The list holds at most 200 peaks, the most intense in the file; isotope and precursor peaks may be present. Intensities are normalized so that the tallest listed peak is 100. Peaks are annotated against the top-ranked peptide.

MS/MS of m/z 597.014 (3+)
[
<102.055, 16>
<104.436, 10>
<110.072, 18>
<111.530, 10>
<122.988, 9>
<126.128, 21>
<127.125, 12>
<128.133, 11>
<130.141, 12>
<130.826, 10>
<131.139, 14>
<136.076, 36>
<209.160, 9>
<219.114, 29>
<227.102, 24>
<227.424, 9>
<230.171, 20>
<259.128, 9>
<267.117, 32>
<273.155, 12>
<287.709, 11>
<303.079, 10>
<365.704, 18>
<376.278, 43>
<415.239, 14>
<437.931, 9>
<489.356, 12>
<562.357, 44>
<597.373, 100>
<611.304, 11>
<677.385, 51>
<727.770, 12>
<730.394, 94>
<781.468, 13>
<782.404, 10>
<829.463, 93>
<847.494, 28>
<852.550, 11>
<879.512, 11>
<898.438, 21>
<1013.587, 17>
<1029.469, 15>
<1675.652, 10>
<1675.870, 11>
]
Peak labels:
376.278 y1 +K[+229.1629]
562.357 y2 +W
677.385 y3 +D
847.494 y5 +AV
730.394 b5
829.463 b6 +V
1013.587 b8 +IA
415.239 y5-H2O++
102.055 imm. E
230.171 whole tag
126.128 reporter ion
127.125 reporter ion
128.133 reporter ion
130.141 reporter ion
131.139 reporter ion
Interpretation: [+229.1629]-TVGNEVIAVDWK[+229.1629]
Confidence: 0.99
Other candidates: none close
Formula: C76[13C]8H135N17[15N]2O23
Theoretical neutral mass: 1788.0187 Da
Bonds covered: 7 of 11

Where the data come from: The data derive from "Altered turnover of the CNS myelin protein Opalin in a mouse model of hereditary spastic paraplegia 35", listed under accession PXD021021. organism=Mus musculus. Recorded for this sample: material: brain myelin; mixed conditions: wild type and FA2H knockout at 6, 13 and 17 months. Cleavage enzyme: trypsin. The peptides were measured on LTQ Orbitrap Velos. Fragments with a clear isotope pattern were recalculated as singly charged ions.